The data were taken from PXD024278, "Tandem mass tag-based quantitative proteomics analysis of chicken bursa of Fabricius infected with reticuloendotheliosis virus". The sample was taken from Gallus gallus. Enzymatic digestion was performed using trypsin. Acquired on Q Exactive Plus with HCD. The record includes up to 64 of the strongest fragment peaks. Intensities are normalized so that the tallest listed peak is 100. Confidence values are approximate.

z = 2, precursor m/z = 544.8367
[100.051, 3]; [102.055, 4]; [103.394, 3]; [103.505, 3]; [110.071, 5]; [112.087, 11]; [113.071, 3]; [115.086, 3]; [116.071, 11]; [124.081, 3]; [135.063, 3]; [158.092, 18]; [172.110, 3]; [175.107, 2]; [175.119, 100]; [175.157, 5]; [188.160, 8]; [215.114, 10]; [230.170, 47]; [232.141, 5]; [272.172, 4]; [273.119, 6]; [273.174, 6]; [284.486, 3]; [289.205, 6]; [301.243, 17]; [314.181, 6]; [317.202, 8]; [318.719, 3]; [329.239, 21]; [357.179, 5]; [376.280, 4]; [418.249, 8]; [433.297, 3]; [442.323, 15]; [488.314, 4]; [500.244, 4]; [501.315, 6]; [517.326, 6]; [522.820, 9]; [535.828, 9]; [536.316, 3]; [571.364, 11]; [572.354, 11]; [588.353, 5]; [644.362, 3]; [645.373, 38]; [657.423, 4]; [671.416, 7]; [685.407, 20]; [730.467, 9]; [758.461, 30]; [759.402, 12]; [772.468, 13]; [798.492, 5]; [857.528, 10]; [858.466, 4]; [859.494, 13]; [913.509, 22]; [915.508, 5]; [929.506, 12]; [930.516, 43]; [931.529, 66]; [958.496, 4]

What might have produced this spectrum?
[TMT6plex]-STVAGLVGR (99%)

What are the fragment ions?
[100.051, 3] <unknown>; [102.055, 4] <unknown>; [103.394, 3] <unknown>; [103.505, 3] <unknown>; [110.071, 5] <unknown>; [112.087, 11] <imm. R-17>; [113.071, 3] <unknown>; [115.086, 3] <unknown>; [116.071, 11] <unknown>; [124.081, 3] <unknown>; [135.063, 3] <unknown>; [158.092, 18] <y1-17>; [172.110, 3] <unknown>; [175.107, 2] <unknown>; [175.119, 100] <y1>; [175.157, 5] <unknown>; [188.160, 8] <unknown>; [215.114, 10] <y2-17>; [230.170, 47] <tag ion>; [232.141, 5] <y2>; [272.172, 4] <unknown>; [273.119, 6] <unknown>; [273.174, 6] <unknown>; [284.486, 3] <unknown>; [289.205, 6] <a1>; [301.243, 17] <unknown>; [314.181, 6] <y3-17>; [317.202, 8] <b1>; [318.719, 3] <unknown>; [329.239, 21] <unknown>; [357.179, 5] <unknown>; [376.280, 4] <unknown>; [418.249, 8] <b2>; [433.297, 3] <unknown>; [442.323, 15] <unknown>; [488.314, 4] <unknown>; [500.244, 4] <unknown>; [501.315, 6] <y5>; [517.326, 6] <b3>; [522.820, 9] <unknown>; [535.828, 9] <precursor-18^2+>; [536.316, 3] <precursor-17^2+>; [571.364, 11] <unknown>; [572.354, 11] <y6>; [588.353, 5] <b4>; [644.362, 3] <unknown>; [645.373, 38] <b5>; [657.423, 4] <unknown>; [671.416, 7] <y7>; [685.407, 20] <unknown>; [730.467, 9] <a6>; [758.461, 30] <b6>; [759.402, 12] <unknown>; [772.468, 13] <y8>; [798.492, 5] <unknown>; [857.528, 10] <b7>; [858.466, 4] <unknown>; [859.494, 13] <unknown>; [913.509, 22] <unknown>; [915.508, 5] <unknown>; [929.506, 12] <unknown>; [930.516, 43] <unknown>; [931.529, 66] <unknown>; [958.496, 4] <unknown>

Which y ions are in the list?
y1, y2, y5, y6, y7 and y8.

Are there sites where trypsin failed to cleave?
It has none.

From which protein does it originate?
Dystonin (DST, A0A8V0XCG5), residues 989 to 997.